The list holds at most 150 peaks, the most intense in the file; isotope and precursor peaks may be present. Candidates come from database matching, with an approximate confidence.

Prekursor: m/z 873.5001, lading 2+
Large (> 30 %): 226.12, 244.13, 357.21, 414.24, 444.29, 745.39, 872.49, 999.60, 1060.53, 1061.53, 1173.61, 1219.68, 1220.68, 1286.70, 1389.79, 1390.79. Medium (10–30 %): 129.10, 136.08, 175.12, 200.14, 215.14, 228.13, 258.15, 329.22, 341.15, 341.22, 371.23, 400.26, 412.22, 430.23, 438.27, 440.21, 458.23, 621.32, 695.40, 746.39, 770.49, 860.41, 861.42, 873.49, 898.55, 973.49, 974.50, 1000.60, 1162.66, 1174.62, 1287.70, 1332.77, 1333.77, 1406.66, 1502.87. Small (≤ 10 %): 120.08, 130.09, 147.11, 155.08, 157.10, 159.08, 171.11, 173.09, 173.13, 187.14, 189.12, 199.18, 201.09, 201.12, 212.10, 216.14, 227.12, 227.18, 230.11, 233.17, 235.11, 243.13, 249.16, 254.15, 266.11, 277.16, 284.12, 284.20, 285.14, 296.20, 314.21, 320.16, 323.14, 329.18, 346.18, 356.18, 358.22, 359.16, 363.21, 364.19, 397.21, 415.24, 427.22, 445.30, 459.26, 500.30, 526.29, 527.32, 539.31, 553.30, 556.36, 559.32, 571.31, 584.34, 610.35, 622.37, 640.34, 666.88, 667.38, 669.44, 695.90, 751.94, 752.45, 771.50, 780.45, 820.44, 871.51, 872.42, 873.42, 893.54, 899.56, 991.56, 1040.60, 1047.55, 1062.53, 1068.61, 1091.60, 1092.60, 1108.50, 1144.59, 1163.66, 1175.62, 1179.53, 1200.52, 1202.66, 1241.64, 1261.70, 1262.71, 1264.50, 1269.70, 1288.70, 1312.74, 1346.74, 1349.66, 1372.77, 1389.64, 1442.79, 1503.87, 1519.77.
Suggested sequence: [+43.0058]-SLIGLGYTQTLRPGVK 0.99
Modifications: carbamylation on the N-terminus
Theoretical neutral mass: 1744.9836 Da
Error: +1.2 ppm
Source protein: Non-selective voltage-gated ion channel VDAC3 (VDAC3, Q9Y277)
Protein's organism: Homo sapiens
Order taken from the database: S1-L2, P13-V15
Fragment matches:
mz,ion
147.11,y1
400.26,y4
556.36,y5
669.44,y6
770.49,y7
898.55,y8
999.60,y9
500.30,y9^2
1162.66,y10
1219.68,y11
610.35,y11^2
1332.77,y12
666.88,y12^2
1389.79,y13
695.40,y13^2
1502.87,y14
751.94,y14^2
244.13,b2
357.21,b3
414.24,b4
527.32,b5
584.34,b6
1346.74,b12
129.10,y1-18
130.09,y1-17
1202.66,y11-17
1372.77,y13-17
226.12,b2-18
1060.53,b10-17
1173.61,b11-17
216.14,a2
329.22,a3
155.08,int. PG
157.10,int. GV
171.11,int. IG
187.14,int. TL-28
199.18,int. LI-28
212.10,int. TQ-18
215.14,int. TL
227.18,int. LI
230.11,int. TQ
254.15,int. PGV
284.20,int. LIG
136.08,Y immonium
227.12,b2-18 iso1
358.22,b3 iso1
415.24,b4 iso1
695.90,y13^2 iso1
752.45,y14^2 iso1
771.50,y7 iso1
899.56,y8 iso1
1000.60,y9 iso1
1061.53,b10-17 iso1
1062.53,b10-17 iso2
1163.66,y10 iso1
1174.62,b11-17 iso1
1175.62,b11-17 iso2
1220.68,y11 iso1
1333.77,y12 iso1
1390.79,y13 iso1
1503.87,y14 iso1
Probably co-isolated: NLIGGLAMAC[+57.0215]HDSFLK, charge 2, m/z 873.94; its peaks: b2 228.13, b3 341.22, y6 746.39, y9 1108.50, y10 1179.53, y13 1406.66

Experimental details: The sample comes from Homo sapiens. Fragmentation method: HCD.